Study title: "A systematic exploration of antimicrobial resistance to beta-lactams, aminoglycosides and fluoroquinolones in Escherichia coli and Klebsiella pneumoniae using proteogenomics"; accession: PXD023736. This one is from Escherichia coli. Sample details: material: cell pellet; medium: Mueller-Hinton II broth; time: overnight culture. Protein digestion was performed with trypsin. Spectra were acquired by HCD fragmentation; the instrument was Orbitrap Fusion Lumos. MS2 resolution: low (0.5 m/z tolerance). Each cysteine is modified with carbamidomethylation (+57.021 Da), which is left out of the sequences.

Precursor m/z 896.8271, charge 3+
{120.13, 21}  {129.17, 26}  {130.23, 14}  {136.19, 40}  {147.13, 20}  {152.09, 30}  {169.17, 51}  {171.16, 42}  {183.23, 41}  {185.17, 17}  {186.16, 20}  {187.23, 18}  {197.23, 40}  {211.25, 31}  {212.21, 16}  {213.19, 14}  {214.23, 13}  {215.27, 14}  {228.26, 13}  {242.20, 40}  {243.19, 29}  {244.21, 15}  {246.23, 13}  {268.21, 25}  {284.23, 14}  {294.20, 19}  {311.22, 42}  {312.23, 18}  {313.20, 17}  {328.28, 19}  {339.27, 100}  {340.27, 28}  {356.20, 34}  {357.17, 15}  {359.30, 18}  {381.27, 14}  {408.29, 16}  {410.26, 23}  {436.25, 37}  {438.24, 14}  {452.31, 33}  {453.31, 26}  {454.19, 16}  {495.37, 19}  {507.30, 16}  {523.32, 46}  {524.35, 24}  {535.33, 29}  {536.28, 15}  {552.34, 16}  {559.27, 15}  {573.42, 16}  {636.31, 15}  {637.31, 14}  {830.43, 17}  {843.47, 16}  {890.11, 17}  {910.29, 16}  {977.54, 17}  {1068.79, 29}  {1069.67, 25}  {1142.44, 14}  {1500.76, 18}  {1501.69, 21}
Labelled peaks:
| m/z | ion |
|---|---|
| 147.13 | y1 |
| 246.23 | y2 |
| 359.30 | y3 |
| 573.42 | y5 |
| 830.43 | y8 |
| 977.54 | y9 |
| 1500.76 | y14 |
| 1068.79 | y20^2 |
| 171.16 | b2 |
| 242.20 | b3 |
| 356.20 | b4 |
| 552.34 | b6 |
| 129.17 | y1-H2O |
| 228.26 | y2-H2O |
| 339.27 | b4-NH3 |
| 436.25 | b5-NH3 |
| 535.33 | b6-NH3 |
| 120.13 | imm F |
Suggested sequence: LGANPVPLQLAIGAEEHFTGVVDLVK at M+1 [0.55]; or LGAN(deam)PVPLQLAIGAEEHFTGVVDLVK [0.10]; or LGANPVPLQ(deam)LAIGAEEHFTGVVDLVK [0.10]
Neutral mass: 2687.459 Da (M+1 peak)